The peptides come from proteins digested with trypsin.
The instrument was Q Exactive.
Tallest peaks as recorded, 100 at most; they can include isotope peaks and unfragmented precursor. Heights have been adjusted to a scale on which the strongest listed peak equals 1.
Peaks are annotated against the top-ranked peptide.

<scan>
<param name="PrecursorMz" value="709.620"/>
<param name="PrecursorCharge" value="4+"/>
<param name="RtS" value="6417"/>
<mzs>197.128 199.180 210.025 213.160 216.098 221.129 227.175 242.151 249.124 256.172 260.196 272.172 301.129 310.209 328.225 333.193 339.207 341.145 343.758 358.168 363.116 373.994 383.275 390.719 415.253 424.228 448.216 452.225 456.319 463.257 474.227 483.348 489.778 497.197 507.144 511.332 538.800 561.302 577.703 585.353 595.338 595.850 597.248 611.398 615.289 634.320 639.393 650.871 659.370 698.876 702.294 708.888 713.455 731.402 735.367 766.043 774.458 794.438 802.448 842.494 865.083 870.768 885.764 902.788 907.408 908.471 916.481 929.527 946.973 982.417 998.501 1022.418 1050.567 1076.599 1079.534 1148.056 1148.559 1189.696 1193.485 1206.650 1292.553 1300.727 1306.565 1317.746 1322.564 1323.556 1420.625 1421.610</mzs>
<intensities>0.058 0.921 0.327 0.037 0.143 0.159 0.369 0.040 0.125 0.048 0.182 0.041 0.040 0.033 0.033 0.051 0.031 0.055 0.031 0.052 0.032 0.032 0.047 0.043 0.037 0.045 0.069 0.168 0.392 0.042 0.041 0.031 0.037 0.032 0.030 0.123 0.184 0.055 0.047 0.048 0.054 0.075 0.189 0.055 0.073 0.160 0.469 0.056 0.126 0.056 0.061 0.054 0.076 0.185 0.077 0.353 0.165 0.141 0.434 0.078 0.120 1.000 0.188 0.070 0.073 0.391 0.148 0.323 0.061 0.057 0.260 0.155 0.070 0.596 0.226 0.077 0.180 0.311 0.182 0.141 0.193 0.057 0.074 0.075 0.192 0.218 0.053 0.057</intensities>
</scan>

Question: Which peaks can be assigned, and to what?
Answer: 260.196 y2 +LK, 456.319 y4 +PV, 585.353 y5 +E, 713.455 y6 +K, 842.494 y7 +E, 929.527 y8 +S, 1076.599 y9 +F, 538.800 y9++, 1189.696 y10 +L, 595.338 y10++, 1317.746 y11 +Q, 659.370 y11++, 794.438 y14++ +GNV, 916.481 y16++ +ED, 1079.534 y18++ +YY, 1148.056 y19++ +H, 227.175 b2 +IL, 1300.727 y11-NH3, 650.871 y11-NH3++, 199.180 a2, 310.209 int PVL, 452.225 int SQVH, 1148.559 y19++ 13C

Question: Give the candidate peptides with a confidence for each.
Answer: ILSQVHYYEDGNVQLFSEKEPVLK (secure, 99%)

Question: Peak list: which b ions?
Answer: b2.

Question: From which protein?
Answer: F-actin-capping protein subunit alpha (cap-1, P34685), residues 189 to 212.

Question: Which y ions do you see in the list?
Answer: y2, y4, y5, y6, y7, y8, y9, y10, y11, y14, y16, y18 and y19.